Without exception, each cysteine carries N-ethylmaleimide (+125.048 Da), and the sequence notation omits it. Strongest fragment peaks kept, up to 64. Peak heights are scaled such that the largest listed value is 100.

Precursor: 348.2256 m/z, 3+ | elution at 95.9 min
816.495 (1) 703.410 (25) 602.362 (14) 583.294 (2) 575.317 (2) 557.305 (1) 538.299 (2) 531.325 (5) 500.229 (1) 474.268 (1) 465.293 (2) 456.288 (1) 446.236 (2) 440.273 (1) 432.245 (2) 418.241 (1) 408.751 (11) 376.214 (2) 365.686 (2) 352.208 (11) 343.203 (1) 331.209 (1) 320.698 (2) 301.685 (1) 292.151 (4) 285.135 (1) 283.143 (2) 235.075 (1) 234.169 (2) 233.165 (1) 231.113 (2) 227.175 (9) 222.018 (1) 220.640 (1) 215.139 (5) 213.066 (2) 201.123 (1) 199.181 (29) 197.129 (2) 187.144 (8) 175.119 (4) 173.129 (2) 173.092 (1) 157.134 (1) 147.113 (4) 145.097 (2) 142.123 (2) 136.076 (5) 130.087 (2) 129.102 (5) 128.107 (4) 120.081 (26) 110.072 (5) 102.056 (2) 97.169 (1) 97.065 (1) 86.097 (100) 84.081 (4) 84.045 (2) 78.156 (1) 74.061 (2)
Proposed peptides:
  LLITAIRDK | 99%
Mods: none | Chemical formula: C47H87N13O13 | Theoretical neutral mass: 1041.6546 Da | Intensity explained: 73% | Bonds covered: 7 of 8 | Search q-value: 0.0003
Assigned peaks: 74.061 -> y1²⁺, 84.081 -> imm. K-NH3, 86.097 -> imm. L/I, 129.102 -> y1-H2O, 130.087 -> y1-NH3, 145.097 -> internal TA-CO, 147.113 -> y1, 173.092 -> internal TA, 187.144 -> internal IT-CO, 197.129 -> internal IT-H2O, 199.181 -> a2, 215.139 -> internal IT, 227.175 -> b2, 301.685 -> y5²⁺, 343.203 -> y6-H2O²⁺, 352.208 -> y6²⁺, 408.751 -> y7²⁺, 418.241 -> y3, 440.273 -> b8-NH3²⁺, 456.288 -> y8-H2O²⁺, 465.293 -> y8²⁺, 531.325 -> y4, 602.362 -> y5, 703.410 -> y6, 816.495 -> y7

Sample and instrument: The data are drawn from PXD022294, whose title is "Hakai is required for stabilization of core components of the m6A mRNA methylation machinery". Sample: Drosophila melanogaster. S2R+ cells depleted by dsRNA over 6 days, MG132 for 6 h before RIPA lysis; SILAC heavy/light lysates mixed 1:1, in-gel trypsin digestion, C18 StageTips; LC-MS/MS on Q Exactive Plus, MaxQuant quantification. Proteins were proteolysed with trypsin. The measurements used Q Exactive Plus as the mass spectrometer and HCD for fragmentation.